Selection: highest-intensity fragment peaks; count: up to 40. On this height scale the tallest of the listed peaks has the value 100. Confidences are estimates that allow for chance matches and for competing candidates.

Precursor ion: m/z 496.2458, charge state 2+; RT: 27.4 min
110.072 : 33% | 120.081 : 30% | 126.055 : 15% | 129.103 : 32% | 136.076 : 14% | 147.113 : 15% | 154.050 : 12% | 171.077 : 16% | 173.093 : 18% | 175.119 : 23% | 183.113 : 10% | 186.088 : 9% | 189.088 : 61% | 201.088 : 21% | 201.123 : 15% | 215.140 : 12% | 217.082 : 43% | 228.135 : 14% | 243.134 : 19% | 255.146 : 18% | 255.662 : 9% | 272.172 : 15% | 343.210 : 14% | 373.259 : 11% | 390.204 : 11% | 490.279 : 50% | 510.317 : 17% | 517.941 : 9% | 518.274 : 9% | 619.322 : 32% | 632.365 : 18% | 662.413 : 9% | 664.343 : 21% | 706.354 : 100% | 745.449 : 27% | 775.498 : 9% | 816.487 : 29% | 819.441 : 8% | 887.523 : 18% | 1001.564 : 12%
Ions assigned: 175.119 y_1, 272.172 y_2, 343.210 y_3, 490.279 y_4, 619.322 y_5, 706.354 y_6, 819.441 y_7, 255.146 y_2-17, 120.081 F immonium
Plausible peptides:
1) GDISQ(+0.98)FAPR: very high, 99%
Mods: deamidation on Q5 | Bond coverage: 7 of 8 | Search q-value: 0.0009 | Precursor neutral mass: 990.477 Da | Residues whose order the peaks leave open: G1-D2

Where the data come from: The protein sample was treated with trypsin for digestion. Recorded with HCD fragmentation (instrument: Orbitrap Fusion Lumos).